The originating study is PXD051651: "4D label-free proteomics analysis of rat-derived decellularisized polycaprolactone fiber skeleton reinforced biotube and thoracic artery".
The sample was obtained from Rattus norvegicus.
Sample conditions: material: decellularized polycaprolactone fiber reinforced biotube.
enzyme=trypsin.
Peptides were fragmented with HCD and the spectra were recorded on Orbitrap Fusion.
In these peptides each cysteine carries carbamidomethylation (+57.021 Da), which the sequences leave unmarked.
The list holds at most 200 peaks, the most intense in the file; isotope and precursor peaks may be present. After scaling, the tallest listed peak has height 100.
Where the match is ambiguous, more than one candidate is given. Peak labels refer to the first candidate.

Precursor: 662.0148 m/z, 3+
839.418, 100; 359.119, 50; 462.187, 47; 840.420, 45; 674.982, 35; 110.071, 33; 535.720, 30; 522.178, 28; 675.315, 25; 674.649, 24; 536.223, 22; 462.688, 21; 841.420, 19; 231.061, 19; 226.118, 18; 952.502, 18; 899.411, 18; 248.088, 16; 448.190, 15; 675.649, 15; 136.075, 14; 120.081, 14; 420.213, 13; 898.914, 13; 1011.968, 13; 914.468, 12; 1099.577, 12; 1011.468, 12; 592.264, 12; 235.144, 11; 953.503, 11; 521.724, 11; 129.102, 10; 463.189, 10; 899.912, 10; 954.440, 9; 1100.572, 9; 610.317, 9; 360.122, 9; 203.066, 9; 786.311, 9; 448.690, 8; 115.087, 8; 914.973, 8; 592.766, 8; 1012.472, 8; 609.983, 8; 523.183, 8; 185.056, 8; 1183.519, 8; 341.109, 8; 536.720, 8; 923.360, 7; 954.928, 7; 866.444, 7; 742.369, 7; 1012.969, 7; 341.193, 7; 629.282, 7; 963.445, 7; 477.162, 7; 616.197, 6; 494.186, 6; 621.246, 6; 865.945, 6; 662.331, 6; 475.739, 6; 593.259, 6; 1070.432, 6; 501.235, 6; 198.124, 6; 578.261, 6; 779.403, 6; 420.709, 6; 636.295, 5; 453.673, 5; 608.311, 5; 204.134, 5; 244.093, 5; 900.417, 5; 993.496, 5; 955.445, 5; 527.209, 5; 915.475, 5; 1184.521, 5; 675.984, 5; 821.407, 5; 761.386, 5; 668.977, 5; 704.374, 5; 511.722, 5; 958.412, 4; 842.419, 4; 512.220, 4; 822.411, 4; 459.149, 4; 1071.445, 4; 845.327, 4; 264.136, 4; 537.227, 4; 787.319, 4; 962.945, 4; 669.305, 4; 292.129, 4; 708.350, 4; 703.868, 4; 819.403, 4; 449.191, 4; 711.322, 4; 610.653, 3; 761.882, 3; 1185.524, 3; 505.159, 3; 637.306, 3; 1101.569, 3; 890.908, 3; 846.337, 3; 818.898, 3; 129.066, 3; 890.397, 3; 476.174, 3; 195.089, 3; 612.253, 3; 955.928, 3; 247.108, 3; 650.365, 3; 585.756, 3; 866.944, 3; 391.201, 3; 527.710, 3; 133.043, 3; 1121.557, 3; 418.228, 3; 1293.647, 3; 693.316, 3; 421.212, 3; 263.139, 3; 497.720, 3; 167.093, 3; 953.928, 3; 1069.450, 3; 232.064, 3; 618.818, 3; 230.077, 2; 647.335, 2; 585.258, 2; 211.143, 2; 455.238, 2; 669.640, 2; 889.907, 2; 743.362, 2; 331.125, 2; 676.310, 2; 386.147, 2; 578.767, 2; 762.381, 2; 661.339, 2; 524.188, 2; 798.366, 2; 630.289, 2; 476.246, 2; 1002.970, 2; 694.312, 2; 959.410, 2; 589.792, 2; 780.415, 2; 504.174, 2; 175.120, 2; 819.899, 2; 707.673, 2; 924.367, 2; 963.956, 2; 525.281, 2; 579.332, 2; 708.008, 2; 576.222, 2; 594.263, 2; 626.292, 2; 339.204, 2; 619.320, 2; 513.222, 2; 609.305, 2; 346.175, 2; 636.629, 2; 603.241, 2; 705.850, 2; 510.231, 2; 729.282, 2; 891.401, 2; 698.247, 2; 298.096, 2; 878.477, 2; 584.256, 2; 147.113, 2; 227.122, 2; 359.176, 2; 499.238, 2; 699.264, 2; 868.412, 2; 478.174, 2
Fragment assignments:
* 110.07 = immonium H
* 129.10 = a2
* 136.08 = immonium Y
* 175.12 = y1
* 609.98 = y15^3
* 610.32 = y15^3 M+1
* 610.65 = y15^3 M+2
* 650.37 = y5
* 761.39 = y6-18
* 779.40 = y6
* 865.95 = y14^2
* 866.44 = y14^2 M+1
* 866.94 = y14^2 M+2
* 878.48 = y7
* 914.47 = y15^2
* 914.97 = y15^2 M+1
* 915.48 = y15^2 M+2
* 993.50 = y8
* 1121.56 = y9
Putative peptide: GVPPLYHVQDVEAQIYR, probability 0.90
Modifications: none; Chemical formula: C91H138N24O26; Calculated monoisotopic mass: 1983.0214 Da; Precursor error: +0.6 ppm; Intensity explained: 10%; Bond coverage: 8 of 16; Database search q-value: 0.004; Protein: Metaxin (Mtx3, A0ABK0LPS2); Protein positions: 155-171; Residues the ladder does not order: G1-V2, P4-V8, A13-Y16
Another precursor seems to contribute: DDQYVPQCDDLGHFIPLQCHGK (4+), giving y1 147.11, y2 204.13, b2 231.06, y3 341.19, b3 359.12, b4 522.18, b5 621.25, y5 629.28, y6 742.37, y7 839.42, y8 952.50, y11 1293.65